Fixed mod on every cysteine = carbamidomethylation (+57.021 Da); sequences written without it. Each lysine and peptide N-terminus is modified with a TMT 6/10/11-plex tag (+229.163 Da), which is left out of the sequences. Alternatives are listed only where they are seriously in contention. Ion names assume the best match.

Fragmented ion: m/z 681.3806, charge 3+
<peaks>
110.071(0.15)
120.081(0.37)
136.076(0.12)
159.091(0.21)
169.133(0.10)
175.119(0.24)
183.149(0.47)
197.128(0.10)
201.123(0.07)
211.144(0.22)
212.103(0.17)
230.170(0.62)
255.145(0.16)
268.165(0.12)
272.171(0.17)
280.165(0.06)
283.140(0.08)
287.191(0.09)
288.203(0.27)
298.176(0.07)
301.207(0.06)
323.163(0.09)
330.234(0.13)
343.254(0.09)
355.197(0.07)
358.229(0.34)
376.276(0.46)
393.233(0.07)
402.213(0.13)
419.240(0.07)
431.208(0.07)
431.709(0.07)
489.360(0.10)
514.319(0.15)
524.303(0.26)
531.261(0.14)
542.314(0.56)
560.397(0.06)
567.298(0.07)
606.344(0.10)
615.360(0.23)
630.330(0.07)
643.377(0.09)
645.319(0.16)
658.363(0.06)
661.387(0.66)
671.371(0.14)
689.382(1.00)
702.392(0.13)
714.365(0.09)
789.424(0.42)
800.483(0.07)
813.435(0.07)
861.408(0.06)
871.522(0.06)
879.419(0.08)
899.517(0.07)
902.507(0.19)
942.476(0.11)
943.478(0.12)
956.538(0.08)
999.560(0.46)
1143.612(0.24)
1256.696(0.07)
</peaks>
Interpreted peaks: 175.119 -> y1, 272.171 -> y2, 419.240 -> y3, 615.360 -> y5, 702.392 -> y6, 789.424 -> y7, 902.507 -> y8, 999.560 -> y9, 1143.612 -> y11, 1256.696 -> y12, 287.191 -> b1, 358.229 -> b2, 542.314 -> b4, 689.382 -> b5, 899.517 -> b7, 956.538 -> b8, 255.145 -> y2-NH3, 402.213 -> y3-NH3, 524.303 -> b4-H2O, 671.371 -> b5-H2O, 330.234 -> a2, 514.319 -> a4, 661.387 -> a5, 871.522 -> a7, 169.133 -> int. PV-CO, 183.149 -> int. PL-CO, 197.128 -> int. PV, 201.123 -> int. LS, 211.144 -> int. PL, 268.165 -> int. PLG, 280.165 -> int. SPL-H2O, 298.176 -> int. SPL, 355.197 -> int. PLGS, 120.081 -> imm(F), 230.170 -> whole tag
Best hit: GAPSFPLGSPLSSPVFPR (high, 99%)
Elemental formula: C93[13C]4H149N22[15N]O25
Monoisotopic mass: 2041.1200 Da
Precursor error: +0.0 ppm
Intensity explained: 71%
Bond coverage: 15 of 17
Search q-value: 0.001
Termini: one end was not made by the enzyme
Residues whose order the peaks leave open: P3-S4, P14-V15

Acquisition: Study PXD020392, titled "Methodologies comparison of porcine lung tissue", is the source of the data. Species: Sus scrofa domesticus. Experimental condition: material: lung tissue; tmt mix: control and hydrogen sulfide inhalation lung samples; fraction: fraction 4. Enzyme used for proteolysis: trypsin. Data were collected with HCD fragmentation on Orbitrap Fusion Lumos.